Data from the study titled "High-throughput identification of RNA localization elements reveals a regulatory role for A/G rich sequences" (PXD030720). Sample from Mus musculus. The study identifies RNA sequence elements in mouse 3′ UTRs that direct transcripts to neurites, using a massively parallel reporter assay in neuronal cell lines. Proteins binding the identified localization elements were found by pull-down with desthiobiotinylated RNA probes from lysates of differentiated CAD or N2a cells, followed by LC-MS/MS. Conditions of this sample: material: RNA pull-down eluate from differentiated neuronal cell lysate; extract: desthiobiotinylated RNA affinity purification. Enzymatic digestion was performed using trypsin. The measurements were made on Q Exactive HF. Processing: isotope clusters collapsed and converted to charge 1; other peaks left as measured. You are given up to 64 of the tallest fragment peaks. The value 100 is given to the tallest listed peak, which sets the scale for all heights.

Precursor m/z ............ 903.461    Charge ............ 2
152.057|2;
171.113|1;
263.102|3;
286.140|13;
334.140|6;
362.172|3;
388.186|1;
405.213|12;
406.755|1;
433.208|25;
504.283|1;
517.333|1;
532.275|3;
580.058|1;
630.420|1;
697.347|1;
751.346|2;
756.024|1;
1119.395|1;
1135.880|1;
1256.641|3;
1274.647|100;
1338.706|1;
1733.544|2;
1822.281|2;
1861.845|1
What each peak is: 171.11 b2; 263.10 int. DF; 286.14 b3; 334.14 int. ADF; 362.17 int. DFV; 405.21 a4; 433.21 b4; 504.28 a5; 517.33 y5; 532.28 b5; 630.42 y6; 1256.64 y12-18; 1274.65 y12
Sequence: VADFVPSEESDLVGTLK
Estimated confidence: fairly high
Other contenders: none close
Chemical formula: C80H128N18O29; Explained intensity: 90%; Protein's organism: Mus musculus; Peptide ends: one end was not made by the enzyme